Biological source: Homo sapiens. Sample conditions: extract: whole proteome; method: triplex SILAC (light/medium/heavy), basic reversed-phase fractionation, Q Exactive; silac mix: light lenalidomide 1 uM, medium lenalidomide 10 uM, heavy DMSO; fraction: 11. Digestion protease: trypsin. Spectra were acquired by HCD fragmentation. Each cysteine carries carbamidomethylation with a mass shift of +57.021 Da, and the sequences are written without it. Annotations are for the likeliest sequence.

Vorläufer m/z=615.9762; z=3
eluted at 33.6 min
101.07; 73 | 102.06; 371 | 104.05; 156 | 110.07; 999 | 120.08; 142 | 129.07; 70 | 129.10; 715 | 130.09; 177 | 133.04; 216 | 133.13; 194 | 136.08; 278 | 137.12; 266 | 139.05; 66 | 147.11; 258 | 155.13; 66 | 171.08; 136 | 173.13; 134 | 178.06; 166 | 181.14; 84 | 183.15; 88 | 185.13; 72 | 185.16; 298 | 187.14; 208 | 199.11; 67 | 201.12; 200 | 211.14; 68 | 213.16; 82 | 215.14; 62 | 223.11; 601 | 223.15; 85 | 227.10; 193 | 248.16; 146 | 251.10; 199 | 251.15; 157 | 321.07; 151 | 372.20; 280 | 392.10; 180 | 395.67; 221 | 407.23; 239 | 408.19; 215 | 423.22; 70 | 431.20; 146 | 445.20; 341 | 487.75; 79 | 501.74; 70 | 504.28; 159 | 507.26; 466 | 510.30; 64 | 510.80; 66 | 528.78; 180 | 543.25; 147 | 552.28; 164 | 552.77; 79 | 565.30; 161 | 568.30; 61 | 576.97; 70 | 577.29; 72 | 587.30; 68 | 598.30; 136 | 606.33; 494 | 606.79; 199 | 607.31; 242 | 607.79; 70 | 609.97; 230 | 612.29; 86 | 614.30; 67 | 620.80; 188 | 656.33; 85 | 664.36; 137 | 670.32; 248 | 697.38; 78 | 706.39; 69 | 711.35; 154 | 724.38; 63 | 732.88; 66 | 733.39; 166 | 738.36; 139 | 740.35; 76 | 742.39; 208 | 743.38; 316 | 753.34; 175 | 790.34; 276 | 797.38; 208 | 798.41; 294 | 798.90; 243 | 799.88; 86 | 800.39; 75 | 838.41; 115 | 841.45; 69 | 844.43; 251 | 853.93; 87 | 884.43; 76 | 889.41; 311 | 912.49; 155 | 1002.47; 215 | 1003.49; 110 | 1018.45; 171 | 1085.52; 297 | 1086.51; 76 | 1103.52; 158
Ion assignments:
104.05  imm(M)
110.07  imm(H)
129.10  y1-H2O
130.09  y1-NH3
133.04  imm(C(cam))
136.08  imm(Y)
147.11  y1
185.16  int(VI-CO)
187.14  int(IT-CO)
213.16  int(VI)
215.14  int(IT)
223.11  a2
248.16  y2
251.10  b2
372.20  y6++
395.67  b6++
408.19  y3
445.20  b7++
501.74  b8++
507.26  y4
606.33  y5
609.97  p-H2O+++
612.29  b10-NH3++
620.80  b10++
664.36  y11++
670.32  b11++
711.35  b12-NH3++
724.38  y12-NH3++
732.88  y12++
743.38  y6
790.34  b6
798.41  y13++
799.88  b13++
844.43  y7
889.41  b7
1002.47  b8
1085.52  b9-H2O
1086.51  b9-NH3
1103.52  b9
First choice: SYMHRDVITHVVCTK
Estimated probability: 99%
Mods: only the fixed ones
Formula: C79H128N24O23S2
Monoisotopic mass: 1844.9026 Da
Backbone bonds with an ion: 12 of 14
From protein: Peptidylprolyl isomerase domain and WD repeat-containing protein 1 (PPWD1, Q96BP3)
Position in protein: 86-100
Species: Homo sapiens
Observed mass: 1844.907 Da